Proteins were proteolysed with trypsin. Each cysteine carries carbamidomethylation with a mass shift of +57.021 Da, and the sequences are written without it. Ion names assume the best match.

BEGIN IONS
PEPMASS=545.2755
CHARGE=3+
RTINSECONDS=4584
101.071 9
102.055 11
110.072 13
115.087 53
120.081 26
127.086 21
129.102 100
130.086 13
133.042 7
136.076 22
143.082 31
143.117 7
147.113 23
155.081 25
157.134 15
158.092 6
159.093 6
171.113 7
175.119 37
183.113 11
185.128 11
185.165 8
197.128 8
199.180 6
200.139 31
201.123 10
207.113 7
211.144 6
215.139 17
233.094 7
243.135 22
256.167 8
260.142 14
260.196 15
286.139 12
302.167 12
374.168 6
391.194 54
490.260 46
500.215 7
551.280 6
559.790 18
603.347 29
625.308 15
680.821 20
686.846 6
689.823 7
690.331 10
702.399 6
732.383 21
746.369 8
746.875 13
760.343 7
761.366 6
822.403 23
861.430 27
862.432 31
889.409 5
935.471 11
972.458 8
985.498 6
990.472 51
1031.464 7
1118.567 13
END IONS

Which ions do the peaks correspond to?
175.12 → y1
391.19 → y3
490.26 → y4
603.35 → y5
732.38 → y6
861.43 → y7
990.47 → y8
1118.57 → y9
559.79 → y9++
625.31 → y10++
689.82 → y11++
746.37 → y12++
143.08 → b2
256.17 → b3
1031.46 → b9
158.09 → y1-NH3
374.17 → y3-NH3
972.46 → y8-H2O
551.28 → y9-NH3++
680.82 → y11-H2O++
115.09 → a2
157.13 → internal-AL-CO
185.13 → internal-AL
215.14 → internal-LE-CO
243.14 → internal-LE
260.14 → internal-MK
102.06 → imm(E)
690.33 → y11++ M+1
746.88 → y12++ M+1

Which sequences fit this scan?
AALEMKEEELVSER
Certainty: firm

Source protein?
ATP-binding cassette sub-family D member 1 (Abcd1, P48410), residues 368 to 381.